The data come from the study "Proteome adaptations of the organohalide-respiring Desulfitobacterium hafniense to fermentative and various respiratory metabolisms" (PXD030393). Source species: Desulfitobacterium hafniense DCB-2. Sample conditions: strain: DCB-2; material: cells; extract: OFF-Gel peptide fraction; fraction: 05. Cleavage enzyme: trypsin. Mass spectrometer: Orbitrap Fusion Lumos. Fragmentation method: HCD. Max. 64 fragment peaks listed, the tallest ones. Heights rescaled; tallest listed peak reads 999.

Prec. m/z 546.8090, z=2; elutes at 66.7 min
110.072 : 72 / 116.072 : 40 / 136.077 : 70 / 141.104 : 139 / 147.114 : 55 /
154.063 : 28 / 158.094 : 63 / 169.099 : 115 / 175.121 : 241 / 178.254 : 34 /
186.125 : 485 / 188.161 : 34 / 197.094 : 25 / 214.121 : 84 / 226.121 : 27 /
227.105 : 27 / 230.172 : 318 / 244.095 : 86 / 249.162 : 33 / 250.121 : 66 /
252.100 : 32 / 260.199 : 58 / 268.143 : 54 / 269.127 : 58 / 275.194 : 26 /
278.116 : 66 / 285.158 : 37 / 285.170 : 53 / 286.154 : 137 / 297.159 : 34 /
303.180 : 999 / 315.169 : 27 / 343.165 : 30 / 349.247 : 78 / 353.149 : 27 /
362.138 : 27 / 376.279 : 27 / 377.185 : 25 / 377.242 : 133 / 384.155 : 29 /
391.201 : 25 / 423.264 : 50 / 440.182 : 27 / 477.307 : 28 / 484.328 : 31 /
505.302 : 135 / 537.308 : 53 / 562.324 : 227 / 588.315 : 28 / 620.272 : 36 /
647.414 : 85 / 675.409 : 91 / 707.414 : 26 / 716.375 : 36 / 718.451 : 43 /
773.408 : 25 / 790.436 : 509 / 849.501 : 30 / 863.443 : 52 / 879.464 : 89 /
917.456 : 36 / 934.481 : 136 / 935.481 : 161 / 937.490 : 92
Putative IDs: {"(tmt)-FQGIDQR": "99%"}
Mods: a TMT 6/10/11-plex tag on the N-terminus
Formula: C45[13C]4H78N13[15N]O14
Theoretical neutral mass: 1091.5926 Da
Mass error: +9.9 ppm
Intensity explained: 54%
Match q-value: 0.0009
Annotation:
110.072 : 72 unassigned / 116.072 : 40 unassigned / 136.077 : 70 unassigned / 141.104 : 139 unassigned / 147.114 : 55 unassigned /
154.063 : 28 unassigned / 158.094 : 63 y_1-NH3+ / 169.099 : 115 unassigned / 175.121 : 241 y_1+ / 178.254 : 34 unassigned /
186.125 : 485 unassigned / 188.161 : 34 unassigned / 197.094 : 25 unassigned / 214.121 : 84 unassigned / 226.121 : 27 unassigned /
227.105 : 27 unassigned / 230.172 : 318 whole tag / 244.095 : 86 internal DQ / 249.162 : 33 unassigned / 250.121 : 66 unassigned /
252.100 : 32 unassigned / 260.199 : 58 unassigned / 268.143 : 54 unassigned / 269.127 : 58 unassigned / 275.194 : 26 unassigned /
278.116 : 66 unassigned / 285.158 : 37 unassigned / 285.170 : 53 y_2-H2O+ / 286.154 : 137 y_2-NH3+ / 297.159 : 34 unassigned /
303.180 : 999 y_2+ / 315.169 : 27 unassigned / 343.165 : 30 unassigned / 349.247 : 78 a_1+ / 353.149 : 27 unassigned /
362.138 : 27 unassigned / 376.279 : 27 unassigned / 377.185 : 25 unassigned / 377.242 : 133 b_1+ / 384.155 : 29 unassigned /
391.201 : 25 unassigned / 423.264 : 50 unassigned / 440.182 : 27 unassigned / 477.307 : 28 a_2+ / 484.328 : 31 unassigned /
505.302 : 135 b_2+ / 537.308 : 53 unassigned / 562.324 : 227 b_3+ / 588.315 : 28 y_5+ / 620.272 : 36 unassigned /
647.414 : 85 a_4+ / 675.409 : 91 b_4+ / 707.414 : 26 unassigned / 716.375 : 36 y_6+ / 718.451 : 43 unassigned /
773.408 : 25 b_5-NH3+ / 790.436 : 509 b_5+ / 849.501 : 30 unassigned / 863.443 : 52 unassigned / 879.464 : 89 unassigned /
917.456 : 36 unassigned / 934.481 : 136 unassigned / 935.481 : 161 unassigned / 937.490 : 92 unassigned